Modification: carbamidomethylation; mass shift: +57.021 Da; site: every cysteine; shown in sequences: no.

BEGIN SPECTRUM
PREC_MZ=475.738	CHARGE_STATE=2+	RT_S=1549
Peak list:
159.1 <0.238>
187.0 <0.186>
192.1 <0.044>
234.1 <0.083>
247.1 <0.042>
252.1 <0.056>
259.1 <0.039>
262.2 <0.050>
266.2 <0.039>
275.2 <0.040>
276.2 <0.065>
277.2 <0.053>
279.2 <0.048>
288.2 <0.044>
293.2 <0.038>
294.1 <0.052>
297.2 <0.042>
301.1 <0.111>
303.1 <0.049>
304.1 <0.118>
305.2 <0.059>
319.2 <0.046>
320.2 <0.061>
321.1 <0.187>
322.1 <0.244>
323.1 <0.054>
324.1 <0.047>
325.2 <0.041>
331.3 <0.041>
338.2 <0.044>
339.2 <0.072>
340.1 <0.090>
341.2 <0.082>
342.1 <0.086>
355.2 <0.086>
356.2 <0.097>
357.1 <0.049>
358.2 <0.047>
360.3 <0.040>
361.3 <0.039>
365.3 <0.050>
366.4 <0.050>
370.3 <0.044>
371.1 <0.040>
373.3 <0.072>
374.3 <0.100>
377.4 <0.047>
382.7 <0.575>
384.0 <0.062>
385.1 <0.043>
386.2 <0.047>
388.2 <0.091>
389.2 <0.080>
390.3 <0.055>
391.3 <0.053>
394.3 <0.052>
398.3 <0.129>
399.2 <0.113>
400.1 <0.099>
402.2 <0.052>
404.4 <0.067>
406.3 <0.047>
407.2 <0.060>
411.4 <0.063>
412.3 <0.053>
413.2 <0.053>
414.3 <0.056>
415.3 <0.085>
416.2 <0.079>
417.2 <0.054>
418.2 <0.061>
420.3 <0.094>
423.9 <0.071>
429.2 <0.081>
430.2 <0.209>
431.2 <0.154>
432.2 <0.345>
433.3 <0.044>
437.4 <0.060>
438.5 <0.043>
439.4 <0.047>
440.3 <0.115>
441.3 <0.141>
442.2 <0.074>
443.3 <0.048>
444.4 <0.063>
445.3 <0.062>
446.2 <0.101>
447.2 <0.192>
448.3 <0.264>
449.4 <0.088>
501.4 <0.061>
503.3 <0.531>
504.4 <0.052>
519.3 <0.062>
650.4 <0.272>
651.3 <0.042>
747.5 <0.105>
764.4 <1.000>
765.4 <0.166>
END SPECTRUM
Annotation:
304.1  y2 +ER
432.2  y3 +Q
503.3  y4 +A
650.4  y5 +F
764.4  y6 +N
382.7  y6(2+)
187.0  b2 +SV
301.1  b3 +N
448.3  b4 +F
519.3  b5 +A
414.3  y3-H2O
415.3  y3-NH3
430.2  b4-H2O
501.4  b5-H2O
159.1  a2
433.3  y3 13C
449.4  b4 13C
504.4  y4 13C
651.3  y5 13C
765.4  y6 13C
Best match: SVNFAQER
Estimated confidence: very strong, 98%
Alternative assignments: -
Modified residues: none
Chemical formula: C40H63N13O14
Explained intensity: 45%
Bond coverage: 5 of 7
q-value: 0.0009
Species: Trypanosoma cruzi
Order not fixed by the main ion series: S1-V2, E7-R8

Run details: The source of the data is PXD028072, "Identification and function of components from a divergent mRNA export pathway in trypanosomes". The specimen is from Trypanosoma cruzi Dm28c. Recorded for this sample: strain: Dm28c; genotype: wild type. Proteolysis: trypsin. MS/MS acquired on LTQ Orbitrap XL ETD. Fragment tolerance: 0.5 m/z.